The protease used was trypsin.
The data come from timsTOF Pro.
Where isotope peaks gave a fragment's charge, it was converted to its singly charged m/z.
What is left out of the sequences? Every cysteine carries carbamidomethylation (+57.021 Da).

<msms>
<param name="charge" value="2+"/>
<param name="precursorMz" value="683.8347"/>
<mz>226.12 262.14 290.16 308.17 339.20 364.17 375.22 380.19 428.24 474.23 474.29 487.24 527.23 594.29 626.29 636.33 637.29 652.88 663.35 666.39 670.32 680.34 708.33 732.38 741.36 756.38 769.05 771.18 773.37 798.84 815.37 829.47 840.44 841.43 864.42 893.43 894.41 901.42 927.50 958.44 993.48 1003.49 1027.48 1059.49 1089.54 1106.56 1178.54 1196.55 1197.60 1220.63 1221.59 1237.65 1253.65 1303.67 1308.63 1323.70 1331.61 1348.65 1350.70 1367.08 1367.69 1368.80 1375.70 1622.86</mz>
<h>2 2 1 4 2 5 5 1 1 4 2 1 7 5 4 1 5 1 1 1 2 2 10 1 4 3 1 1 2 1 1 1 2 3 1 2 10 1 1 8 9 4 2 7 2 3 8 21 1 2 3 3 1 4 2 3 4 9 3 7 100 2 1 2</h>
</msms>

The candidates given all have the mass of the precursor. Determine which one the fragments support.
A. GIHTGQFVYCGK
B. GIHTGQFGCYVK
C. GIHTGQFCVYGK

Answer: A
Matched ions (b and y): 13 for A, 9 for B and 9 for C.

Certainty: 99%
Marked peaks: 290.16: b3-H2O | 308.17: b3 | 364.17: y3 | 527.23: y4 | 594.29: b6 | 626.29: y5 | 741.36: b7 | 773.37: y6 | 840.44: b8 | 901.42: y7 | 958.44: y8 | 1003.49: b9 | 1059.49: y9 | 1178.54: y10-H2O | 1196.55: y10